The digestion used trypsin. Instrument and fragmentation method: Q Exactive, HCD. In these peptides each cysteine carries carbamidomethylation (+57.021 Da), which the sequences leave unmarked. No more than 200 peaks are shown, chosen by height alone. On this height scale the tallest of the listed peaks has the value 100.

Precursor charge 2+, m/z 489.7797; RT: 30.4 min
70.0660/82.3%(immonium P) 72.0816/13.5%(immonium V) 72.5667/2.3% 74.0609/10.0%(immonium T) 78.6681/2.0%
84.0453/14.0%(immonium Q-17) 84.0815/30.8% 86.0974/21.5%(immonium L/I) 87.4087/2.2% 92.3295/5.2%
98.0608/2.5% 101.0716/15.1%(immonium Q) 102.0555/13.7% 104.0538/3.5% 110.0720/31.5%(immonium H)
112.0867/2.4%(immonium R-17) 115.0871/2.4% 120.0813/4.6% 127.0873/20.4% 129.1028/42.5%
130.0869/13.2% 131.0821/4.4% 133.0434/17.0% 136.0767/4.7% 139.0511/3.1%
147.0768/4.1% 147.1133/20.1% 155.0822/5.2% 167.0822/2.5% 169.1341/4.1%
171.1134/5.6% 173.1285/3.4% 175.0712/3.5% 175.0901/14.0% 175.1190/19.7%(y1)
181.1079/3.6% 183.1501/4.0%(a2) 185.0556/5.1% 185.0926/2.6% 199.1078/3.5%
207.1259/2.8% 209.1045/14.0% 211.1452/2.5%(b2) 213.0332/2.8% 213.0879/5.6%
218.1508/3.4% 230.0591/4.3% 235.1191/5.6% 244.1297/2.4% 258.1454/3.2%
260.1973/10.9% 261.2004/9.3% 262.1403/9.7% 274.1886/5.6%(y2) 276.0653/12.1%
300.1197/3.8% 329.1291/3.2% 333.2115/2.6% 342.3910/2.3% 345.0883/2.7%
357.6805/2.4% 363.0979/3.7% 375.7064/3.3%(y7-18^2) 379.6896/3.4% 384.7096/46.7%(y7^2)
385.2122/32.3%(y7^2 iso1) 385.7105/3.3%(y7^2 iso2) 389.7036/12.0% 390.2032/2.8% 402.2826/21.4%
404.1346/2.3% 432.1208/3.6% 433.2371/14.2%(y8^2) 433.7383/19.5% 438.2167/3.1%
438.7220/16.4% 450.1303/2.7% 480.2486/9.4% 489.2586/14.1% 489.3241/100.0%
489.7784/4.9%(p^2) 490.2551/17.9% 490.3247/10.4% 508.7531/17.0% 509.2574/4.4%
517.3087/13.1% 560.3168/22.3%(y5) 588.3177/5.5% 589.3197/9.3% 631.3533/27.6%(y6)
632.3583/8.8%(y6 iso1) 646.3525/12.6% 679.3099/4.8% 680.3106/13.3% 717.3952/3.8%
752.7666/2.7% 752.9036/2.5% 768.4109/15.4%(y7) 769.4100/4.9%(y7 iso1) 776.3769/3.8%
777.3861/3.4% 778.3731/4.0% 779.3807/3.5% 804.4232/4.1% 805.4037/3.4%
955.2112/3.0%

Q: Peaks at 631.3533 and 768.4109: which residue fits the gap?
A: Difference 137.0576, in line with histidine (H) (residue mass 137.0589).

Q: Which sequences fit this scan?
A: {"LPHAGTQVR": "almost certain, 98%"}
Another precursor seems to contribute: CDSSPDSAEDVRK (3+), giving y1 147.1133, b2 276.0653, b3 363.0979, y3 402.2826, b4 450.1303, y4 517.3087, y5 646.3525, y6 717.3952, y7 804.4232